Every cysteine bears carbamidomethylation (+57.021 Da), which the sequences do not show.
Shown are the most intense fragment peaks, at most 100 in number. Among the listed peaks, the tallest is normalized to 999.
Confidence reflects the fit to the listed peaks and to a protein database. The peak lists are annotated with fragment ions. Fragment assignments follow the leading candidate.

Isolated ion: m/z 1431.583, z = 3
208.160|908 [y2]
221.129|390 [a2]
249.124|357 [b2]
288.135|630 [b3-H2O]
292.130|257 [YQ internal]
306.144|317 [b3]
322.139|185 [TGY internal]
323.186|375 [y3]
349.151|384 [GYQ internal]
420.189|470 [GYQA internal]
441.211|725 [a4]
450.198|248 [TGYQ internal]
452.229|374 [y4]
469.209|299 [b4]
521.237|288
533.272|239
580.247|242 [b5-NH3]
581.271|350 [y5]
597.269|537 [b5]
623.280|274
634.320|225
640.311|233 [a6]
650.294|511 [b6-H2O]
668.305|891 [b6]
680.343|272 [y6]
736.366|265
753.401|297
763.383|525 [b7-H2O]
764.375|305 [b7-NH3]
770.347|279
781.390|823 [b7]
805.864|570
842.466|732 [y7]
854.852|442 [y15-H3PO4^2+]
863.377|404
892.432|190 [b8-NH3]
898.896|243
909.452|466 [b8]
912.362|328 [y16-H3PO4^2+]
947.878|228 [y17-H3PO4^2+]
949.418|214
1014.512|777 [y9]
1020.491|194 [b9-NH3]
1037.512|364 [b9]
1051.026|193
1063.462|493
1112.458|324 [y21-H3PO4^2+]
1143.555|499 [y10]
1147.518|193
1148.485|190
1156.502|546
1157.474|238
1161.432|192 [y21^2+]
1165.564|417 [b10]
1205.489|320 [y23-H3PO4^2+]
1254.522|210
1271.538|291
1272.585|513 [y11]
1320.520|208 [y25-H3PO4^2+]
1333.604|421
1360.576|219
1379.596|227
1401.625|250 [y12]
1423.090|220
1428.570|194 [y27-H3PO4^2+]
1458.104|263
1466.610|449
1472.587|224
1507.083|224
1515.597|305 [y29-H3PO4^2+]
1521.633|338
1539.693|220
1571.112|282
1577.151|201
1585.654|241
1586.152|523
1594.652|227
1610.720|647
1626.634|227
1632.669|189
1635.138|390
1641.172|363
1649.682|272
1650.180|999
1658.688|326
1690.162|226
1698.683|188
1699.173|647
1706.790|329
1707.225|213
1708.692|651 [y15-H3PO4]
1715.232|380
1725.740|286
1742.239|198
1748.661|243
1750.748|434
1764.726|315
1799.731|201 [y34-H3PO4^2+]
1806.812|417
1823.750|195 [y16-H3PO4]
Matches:
- FTGYQAIQQQSSSETEGEGGNTADAS[Phospho]S[Phospho]EEEGDR[Label:13C(6)]VEEDGK[Label:2H(4)]: 0.99
Matched intensity: 52% | Bonds covered: 20 of 38 | Protein match: Hepatoma-derived growth factor-related protein 3 (HDGFL3, Q9Y3E1) | Protein positions: 96-134 | Organism: Homo sapiens | Measured neutral mass: 4291.727 Da

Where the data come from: Organism(s): Homo sapiens. Sample conditions: strain: Jurkat (CD22BBz CAR clone) co-incubated with NALM6; material: cells; time: 15 min co-incubation; extract: phosphopeptides (TiO2 and Fe-NTA enrichment); fraction: high pH fraction 6. The protease here was trypsin. Instrument used: Q Exactive HF-X. Fragmentation used: HCD.